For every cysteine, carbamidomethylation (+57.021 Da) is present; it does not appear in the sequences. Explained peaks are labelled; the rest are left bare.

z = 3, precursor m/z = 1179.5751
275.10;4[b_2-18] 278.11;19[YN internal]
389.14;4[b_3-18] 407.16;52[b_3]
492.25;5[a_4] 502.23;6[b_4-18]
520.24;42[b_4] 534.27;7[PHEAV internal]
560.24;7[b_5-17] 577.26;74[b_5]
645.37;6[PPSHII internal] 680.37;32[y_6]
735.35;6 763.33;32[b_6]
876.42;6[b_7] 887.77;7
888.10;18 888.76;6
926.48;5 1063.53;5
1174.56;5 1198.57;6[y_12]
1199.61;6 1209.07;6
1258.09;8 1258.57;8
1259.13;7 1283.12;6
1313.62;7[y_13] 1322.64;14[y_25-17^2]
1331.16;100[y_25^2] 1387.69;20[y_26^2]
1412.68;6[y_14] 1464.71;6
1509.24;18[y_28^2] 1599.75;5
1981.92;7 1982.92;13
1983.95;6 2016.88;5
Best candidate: [+42.0106]-SYNLGWIPPSHIIGSHHWVDSSGGMVPHEAVK - highly likely, 90%
PTMs: acetylation on the N-terminus
Monoisotopic mass: 3535.7095 Da
Precursor mass error: -1.7 ppm
Matched intensity: 78%
Bonds covered: 9 of 31
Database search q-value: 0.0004
Organism: Nezara viridula
Measured neutral mass: 3535.703 Da
Order not fixed by the main ion series: S1-N3, P8-W18, S21-V26, P27-K32

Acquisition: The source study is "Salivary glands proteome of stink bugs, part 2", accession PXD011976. The sample material stems from Nezara viridula. Recorded for this sample: material: salivary glands; sex and stage: mature female; extract: soluble protein extract, trypsin digest. Digest: trypsin. Spectra from Q Exactive Plus.